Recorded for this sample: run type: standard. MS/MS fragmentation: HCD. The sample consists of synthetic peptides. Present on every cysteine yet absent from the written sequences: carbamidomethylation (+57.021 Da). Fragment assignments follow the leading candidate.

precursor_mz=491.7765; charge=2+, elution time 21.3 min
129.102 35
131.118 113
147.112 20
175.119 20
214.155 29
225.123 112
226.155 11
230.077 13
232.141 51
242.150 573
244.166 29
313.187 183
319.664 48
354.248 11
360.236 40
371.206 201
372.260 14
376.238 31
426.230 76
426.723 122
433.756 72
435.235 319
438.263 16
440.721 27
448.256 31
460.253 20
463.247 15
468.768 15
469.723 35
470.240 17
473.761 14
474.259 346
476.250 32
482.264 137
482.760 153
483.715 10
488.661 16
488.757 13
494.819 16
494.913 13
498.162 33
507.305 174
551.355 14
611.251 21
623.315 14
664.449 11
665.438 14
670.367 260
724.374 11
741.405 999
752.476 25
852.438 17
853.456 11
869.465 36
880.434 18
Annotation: y1 +R = 175.12 | y2 +G = 232.14 | y3 +K = 360.24 | y4 +F = 507.31 | y5 +Y = 670.37 | y6 +A = 741.41 | y6^2+ = 371.21 | y7 +Q = 869.47 | y7^2+ = 435.24 | b2 +LQ = 242.15 | b3 +A = 313.19 | b4 +Y = 476.25 | b5 +F = 623.32 | y6-NH3 = 724.37 | y7-NH3 = 852.44 | y7-NH3^2+ = 426.72 | b2-NH3 = 225.12 | a2 = 214.16 | a4 = 448.26
Interpretation: LQAYFKGR (99%)
Elemental formula: C46H71N13O11
Monoisotopic mass: 981.5396 Da
Bonds covered: 7 of 7
Stretches of unproven order: none